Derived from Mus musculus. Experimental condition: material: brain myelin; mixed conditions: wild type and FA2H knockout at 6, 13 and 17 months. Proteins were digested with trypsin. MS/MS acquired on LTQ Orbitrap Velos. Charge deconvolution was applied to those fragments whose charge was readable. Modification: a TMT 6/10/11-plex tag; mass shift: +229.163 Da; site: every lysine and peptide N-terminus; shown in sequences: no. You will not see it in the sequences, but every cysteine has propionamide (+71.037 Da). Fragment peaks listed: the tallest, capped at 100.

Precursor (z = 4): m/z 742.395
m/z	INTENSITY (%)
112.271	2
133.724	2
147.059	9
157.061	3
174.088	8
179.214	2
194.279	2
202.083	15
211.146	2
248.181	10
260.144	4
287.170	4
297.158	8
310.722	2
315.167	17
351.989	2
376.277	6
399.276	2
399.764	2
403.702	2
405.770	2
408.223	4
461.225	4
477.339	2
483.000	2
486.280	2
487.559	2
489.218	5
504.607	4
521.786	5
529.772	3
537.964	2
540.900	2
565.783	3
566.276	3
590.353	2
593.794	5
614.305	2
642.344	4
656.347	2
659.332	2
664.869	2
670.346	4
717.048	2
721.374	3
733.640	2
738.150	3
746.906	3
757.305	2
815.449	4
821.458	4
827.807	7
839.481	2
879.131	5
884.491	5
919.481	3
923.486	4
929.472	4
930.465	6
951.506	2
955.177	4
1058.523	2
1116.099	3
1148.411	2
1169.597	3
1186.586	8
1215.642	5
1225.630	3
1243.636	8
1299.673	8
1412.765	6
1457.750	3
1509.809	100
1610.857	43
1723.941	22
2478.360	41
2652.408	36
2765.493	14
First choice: NSLCPSGGNILTPLLQQDCHQK
Assignment confidence: 90%
Elemental formula: C121[13C]8H214N34[15N]2O39S2; Bonds covered: 10 of 21; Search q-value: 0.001; Taxon: Mus musculus; Measured neutral mass: 2965.551 Da; Order not fixed by the main ion series: N1-I10, C19-Q21
Ions assigned: internal SGG = 202.083; internal PL = 211.146; y1 = 376.277; y4^2 = 408.223; y6^2 = 529.772; y7^2 = 593.794; p-17^4 = 738.150; y10-17^2 = 746.906; y4 = 815.449; y5 = 930.465; y6 = 1058.523; y18-18^2 = 1116.099; y7 = 1186.586; a10 = 1215.642; b10-18 = 1225.630; b10 = 1243.636; y8 = 1299.673; y9 = 1412.765; b12 = 1457.750; y10 = 1509.809; y11 = 1610.857; y12 = 1723.941